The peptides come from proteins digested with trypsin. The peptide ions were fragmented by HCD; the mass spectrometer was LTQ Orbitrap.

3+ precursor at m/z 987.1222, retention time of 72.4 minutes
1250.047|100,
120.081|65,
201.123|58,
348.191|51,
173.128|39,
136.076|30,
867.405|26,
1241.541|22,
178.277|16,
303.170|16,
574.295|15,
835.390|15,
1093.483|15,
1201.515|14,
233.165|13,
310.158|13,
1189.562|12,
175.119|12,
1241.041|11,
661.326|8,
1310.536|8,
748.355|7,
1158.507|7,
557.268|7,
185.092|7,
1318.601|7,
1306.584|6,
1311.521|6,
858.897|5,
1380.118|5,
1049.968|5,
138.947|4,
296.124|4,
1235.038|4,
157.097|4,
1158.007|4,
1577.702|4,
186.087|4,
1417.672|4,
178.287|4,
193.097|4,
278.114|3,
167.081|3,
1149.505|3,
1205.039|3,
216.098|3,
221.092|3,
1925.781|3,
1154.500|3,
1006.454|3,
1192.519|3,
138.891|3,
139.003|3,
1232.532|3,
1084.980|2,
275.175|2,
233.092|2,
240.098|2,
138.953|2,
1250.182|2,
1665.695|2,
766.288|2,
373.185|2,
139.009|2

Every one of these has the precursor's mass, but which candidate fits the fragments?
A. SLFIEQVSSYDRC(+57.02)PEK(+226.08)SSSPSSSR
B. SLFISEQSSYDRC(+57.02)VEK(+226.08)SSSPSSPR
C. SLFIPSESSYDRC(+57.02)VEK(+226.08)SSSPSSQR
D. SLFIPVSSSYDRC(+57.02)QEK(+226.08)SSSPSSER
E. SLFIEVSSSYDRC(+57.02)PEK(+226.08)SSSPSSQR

Choice C, SLFIPSESSYDRC(+57.02)VEK(+226.08)SSSPSSQR.

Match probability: 0.90
Explained peaks: 1250.047 y20++, 120.081 imm F, 201.123 b2, 348.191 b3, 173.128 a2, 136.076 imm Y, 867.405 y13++, 1241.541 y20-NH3++, 574.295 y5, 835.390 y8, 1093.483 y17++, 1201.515 y19++, 1189.562 y9, 175.119 y1, 1241.041 y20-H2O++, 661.326 y6, 748.355 y7, 1158.507 y18++ 13C, 557.268 y5-NH3, 185.092 int. PS, 1318.601 y10, 1306.584 y21++, 858.897 y13-NH3++, 1380.118 y22++, 1049.968 y16++, 157.097 int. PS-CO, 1158.007 y18++, 1577.702 y12, 1417.672 y11, 167.081 int. PS-H2O, 216.098 int. SQ, 1006.454 y15++, 1192.519 y19-H2O++, 373.185 y3-NH3